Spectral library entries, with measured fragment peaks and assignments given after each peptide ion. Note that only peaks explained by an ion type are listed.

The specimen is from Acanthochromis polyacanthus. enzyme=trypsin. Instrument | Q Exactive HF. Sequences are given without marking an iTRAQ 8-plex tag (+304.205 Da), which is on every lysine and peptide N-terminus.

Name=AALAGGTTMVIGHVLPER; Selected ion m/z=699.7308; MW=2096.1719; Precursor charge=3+
          mz           RA          ion
======================================
      102.06         0.11   immonium E
      104.05         0.52   immonium M
      110.07         0.94   immonium H
      167.09         0.12 internal GH-CO
      175.12         0.64           y1
      186.09         0.05 internal AGG
      195.09         0.22  internal GH
      199.11         0.04 internal PE-CO
      205.10         0.04 internal TM-CO
      209.14         0.04 internal HV-CO
      227.10         0.04  internal PE
      233.09         0.05  internal TM
      237.13         0.10  internal HV
      256.17         0.04 internal ALA
      294.16         0.24 internal GHV
      305.21         0.34    whole tag
      308.17         0.09 internal IGH
      375.71         0.05         y6^2
      376.25         0.45           b1
      384.19         0.17       y3-NH3
      401.21         0.50           y3
      407.24         0.19 internal VIGH
      447.29         0.38           b2
      497.27         0.04       y4-NH3
      514.30         0.49           y4
      532.37         0.05           a3
      560.37         0.46           b3
      613.37         0.43           y5
      631.41         0.30           b4
      688.43         0.17           b5
      745.45         0.23           b6
      750.43         0.31           y6
      807.45         1.00           y7
      828.48         0.13       b7-H2O
      846.49         0.10           b7
      920.53         0.66           y8
      929.54         0.28       b8-H2O
      947.55         0.30           b8
     1019.60         0.29           y9
     1060.57         0.09       b9-H2O
     1078.59         0.24           b9
     1150.65         0.19          y10
     1177.64         0.13          b10
     1251.68         0.09          y11
     1347.75         0.10          b12
     1409.76         0.04          y13
     1466.77         0.05          y14
ID confidence: 99%

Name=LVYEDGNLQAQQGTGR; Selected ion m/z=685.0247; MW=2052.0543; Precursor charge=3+
          mz           RA          ion
======================================
      101.07         0.23   immonium Q
      102.06         0.11   immonium E
      112.09         0.07 immonium R-NH3
      136.08         0.52   immonium Y
      157.11         0.03       y1-H2O
      158.09         0.13       y1-NH3
      172.07         0.08  internal GN
      172.11         0.04 internal QA-CO
      173.06         0.03  internal DG
      175.12         0.35           y1
      200.10         0.11  internal QA
      215.11         0.03       y2-NH3
      227.07         0.03 internal ED-H2O
      232.14         0.22           y2
      235.14         0.04 internal VY-CO
      242.15         0.12  internal LQ
      245.08         0.03  internal ED
      263.14         0.03  internal VY
      265.12         0.07 internal YE-CO
      285.16         0.04 internal GNL
      287.10         0.08 internal DGN
      293.11         0.11  internal YE
      305.21         0.20    whole tag
      328.16         0.04 internal QAQ
      333.19         0.09           y3
      390.21         0.45           y4
      390.30         0.11           a1
      408.14         0.09 internal YED
      418.29         1.00           b1
      489.36         0.09           a2
      500.25         0.07       y5-H2O
      501.24         0.15       y5-NH3
      517.36         0.91           b2
      518.27         0.30           y5
      628.31         0.08       y6-H2O
      629.30         0.14       y6-NH3
      646.33         0.31           y6
      652.43         0.04           a3
      680.43         0.34           b3
      700.33         0.03       y7-NH3
      717.36         0.83           y7
      809.47         0.16           b4
      827.41         0.03       y8-H2O
      828.39         0.14       y8-NH3
      845.42         0.47           y8
      924.49         0.20           b5
      958.51         0.08           y9
      981.51         0.09           b6
     1078.54         0.03       b7-NH3
     1095.56         0.42           b7
     1208.63         0.07           b8
ID confidence: 99%

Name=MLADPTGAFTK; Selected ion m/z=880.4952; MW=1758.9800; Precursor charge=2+
          mz           RA          ion
======================================
      305.21         0.29    whole tag
      327.17         0.04 internal PTGA
      408.26         0.13           a1
      436.25         0.79           b1
      451.32         0.37           y1
      474.23         0.03 internal PTGAF
      521.34         0.12           a2
      549.33         0.34           b2
      552.37         0.15           y2
      575.28         0.03 internal PTGAFT
      592.38         0.04           a3
      620.37         0.25           b3
      699.43         0.12           y3
      735.40         1.00           b4
      770.46         0.04           y4
      827.49         0.07           y5
      928.54         0.03           y6
      933.51         0.02           b6
      990.52         0.05           b7
     1007.58         0.03       y7-H2O
     1025.59         0.53           y7
     1033.56         0.02           a8
     1061.56         0.08           b8
     1140.61         0.06           y8
     1208.61         0.04           b9
     1211.66         0.07           y9
     1309.68         0.02          b10
     1324.74         0.07          y10
ID confidence: 99%

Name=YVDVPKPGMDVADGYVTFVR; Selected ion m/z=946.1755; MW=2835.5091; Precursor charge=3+
          mz           RA          ion
======================================
      136.08         0.21   immonium Y
      175.12         0.30           y1
      274.19         0.03           y2
      286.12         0.03 internal PGM
      305.21         0.33    whole tag
      401.15         0.16 internal PGMD
      421.26         0.05           y3
      440.28         0.23           a1
      468.27         0.71           b1
      522.30         0.06           y4
      567.35         0.20           b2
      621.37         0.04           y5
      682.37         1.00           b3
      781.44         0.40           b4
      841.46         0.73           y7
      956.48         0.06           y8
     1027.51         0.17           y9
     1028.54         0.07        y16^2
     1126.60         0.24          y10
     1241.61         0.06          y11
     1526.73         0.44          y14
ID confidence: 99%

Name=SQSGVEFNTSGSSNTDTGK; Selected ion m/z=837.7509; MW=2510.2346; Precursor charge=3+
          mz           RA          ion
======================================
      102.06         0.10   immonium E
      129.10         0.04 internal GV-CO
      145.06         0.07  internal SG
      157.10         0.08  internal GV
      171.08         0.14 internal TS-H2O
      189.09         0.06  internal TS
      198.09         0.11 internal QS-H2O
      202.08         0.06  internal SN
      216.10         0.29  internal QS
      229.12         0.05  internal VE
      262.12         0.13  internal FN
      285.12         0.05 internal NTS-H2O
      303.13         0.08 internal NTS
      305.21         0.20    whole tag
      345.15         0.05 internal FNT-H2O
      346.14         0.05 internal GSSN
      363.17         0.09 internal FNT
      392.24         0.20           b1
      451.32         0.31           y1
      502.29         0.07       b2-H2O
      508.34         0.54           y2
      520.30         0.24           b2
      589.32         0.04       b3-H2O
      607.34         0.13           b3
      609.39         0.59           y3
      636.36         0.04           a4
      646.34         0.07       b4-H2O
      664.36         0.40           b4
      706.40         0.05       y4-H2O
      724.41         0.42           y4
      735.43         0.22           a5
      763.42         0.67           b5
      807.44         0.05       y5-H2O
      825.46         0.23           y5
      892.47         1.00           b6
      921.49         0.05       y6-H2O
      939.50         0.16           y6
     1008.52         0.04       y7-H2O
     1009.50         0.05       y7-NH3
     1011.54         0.07           a7
     1026.53         0.15           y7
     1039.53         0.37           b7
     1113.57         0.07           y8
     1153.57         0.35           b8
     1170.59         0.14           y9
     1240.59         0.04      y10-NH3
     1254.62         0.06           b9
     1257.63         0.10          y10
     1323.64         0.04      b10-H2O
     1341.65         0.07          b10
ID confidence: 99%